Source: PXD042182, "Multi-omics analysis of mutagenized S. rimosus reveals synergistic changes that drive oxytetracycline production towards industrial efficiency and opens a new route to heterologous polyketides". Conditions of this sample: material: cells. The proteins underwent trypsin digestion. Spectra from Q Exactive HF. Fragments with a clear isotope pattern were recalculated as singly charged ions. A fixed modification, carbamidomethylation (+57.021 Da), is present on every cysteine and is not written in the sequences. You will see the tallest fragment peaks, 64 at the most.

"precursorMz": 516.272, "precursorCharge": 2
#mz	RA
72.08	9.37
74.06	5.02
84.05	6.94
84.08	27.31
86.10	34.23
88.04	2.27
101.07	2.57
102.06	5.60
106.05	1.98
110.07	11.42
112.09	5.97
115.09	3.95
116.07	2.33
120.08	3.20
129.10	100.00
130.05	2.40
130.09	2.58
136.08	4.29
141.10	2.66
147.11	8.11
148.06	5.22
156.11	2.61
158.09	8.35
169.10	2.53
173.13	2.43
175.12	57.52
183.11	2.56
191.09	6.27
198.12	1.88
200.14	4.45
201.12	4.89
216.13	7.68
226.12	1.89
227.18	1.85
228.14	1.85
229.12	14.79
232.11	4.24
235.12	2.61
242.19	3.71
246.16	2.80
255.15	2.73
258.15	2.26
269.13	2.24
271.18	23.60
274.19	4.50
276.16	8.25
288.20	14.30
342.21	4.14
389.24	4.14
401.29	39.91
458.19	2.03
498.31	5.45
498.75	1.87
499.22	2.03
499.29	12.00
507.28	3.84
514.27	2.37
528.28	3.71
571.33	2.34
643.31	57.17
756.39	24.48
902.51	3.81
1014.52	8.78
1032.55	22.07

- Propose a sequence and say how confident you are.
  ERLEDLKE
Chance of being right: 0.99
Alternative assignments: none found

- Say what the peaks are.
  84.05 E-18 immonium, 84.08 K-17 immonium, 86.10 L/I immonium, 88.04 D immonium, 102.06 a1, 112.09 R-17 immonium, 130.05 y1-18, 148.06 y1, 258.15 y2-18, 269.13 b2-17, 276.16 y2, 389.24 y3, 514.27 internal RLED, 528.28 b4, 643.31 b5, 756.39 b6, 902.51 y7

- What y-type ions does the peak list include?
  y1, y2, y3 and y7.

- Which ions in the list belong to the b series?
  b4, b5 and b6.